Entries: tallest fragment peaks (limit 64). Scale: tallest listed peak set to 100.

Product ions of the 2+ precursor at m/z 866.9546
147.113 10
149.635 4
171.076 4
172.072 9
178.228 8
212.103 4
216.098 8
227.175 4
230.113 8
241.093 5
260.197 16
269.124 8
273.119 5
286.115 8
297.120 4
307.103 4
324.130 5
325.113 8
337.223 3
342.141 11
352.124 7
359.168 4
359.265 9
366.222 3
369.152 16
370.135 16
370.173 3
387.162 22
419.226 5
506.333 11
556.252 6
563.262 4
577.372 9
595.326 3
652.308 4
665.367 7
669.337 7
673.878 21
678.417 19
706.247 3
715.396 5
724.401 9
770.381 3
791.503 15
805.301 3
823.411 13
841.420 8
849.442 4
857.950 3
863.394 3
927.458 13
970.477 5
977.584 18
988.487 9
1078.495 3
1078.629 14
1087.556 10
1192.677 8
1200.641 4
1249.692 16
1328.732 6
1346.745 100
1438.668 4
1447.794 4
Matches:
  GGGNTPGNTWLTAFVLK [99%]
Mods: none
Elemental formula: C79H121N21O23
Calculated mass: 1731.8944 Da
Precursor mass error: +0.1 ppm
Bonds covered: 14 of 16
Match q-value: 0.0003
Precursor neutral mass: 1731.895 Da
Peptide ends: one end was not made by the enzyme
Peak assignments: y1 = 147.113 | b3 = 172.072 | internal-NT = 216.098 | y2 = 260.197 | internal-PGN = 269.124 | internal-GNT = 273.119 | b4 = 286.115 | a5 = 359.168 | y3 = 359.265 | b5-H2O = 369.152 | b5-NH3 = 370.135 | internal-GNTP = 370.173 | b5 = 387.162 | internal-TAFV = 419.226 | y4 = 506.333 | internal-PGNTW = 556.252 | y5 = 577.372 | y12-NH3(2+) = 665.367 | internal-PGNTWL = 669.337 | y12(2+) = 673.878 | y6 = 678.417 | y13-H2O(2+) = 715.396 | y13(2+) = 724.401 | y7 = 791.503 | parent-H2O(2+) = 857.950 | y8 = 977.584 | y9 = 1078.629 | y10 = 1192.677 | y11 = 1249.692 | y12-H2O = 1328.732 | y12 = 1346.745 | y13 = 1447.794

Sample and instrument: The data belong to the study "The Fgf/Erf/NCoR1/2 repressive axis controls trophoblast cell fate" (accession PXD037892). The biological source of the sample is Mus musculus. The sample: strain: TSGFP trophoblast stem cell line; material: trophoblast stem cells; genotype: Tbl1x-3xFlag overexpression; treatment: PD0325901; dose: 3 µM; extract: anti-FLAG co-immunoprecipitation of nuclear extract, on-bead digest; method: Orbitrap Fusion Lumos. The protein sample was treated with trypsin for digestion. The experiment used HCD for fragmentation.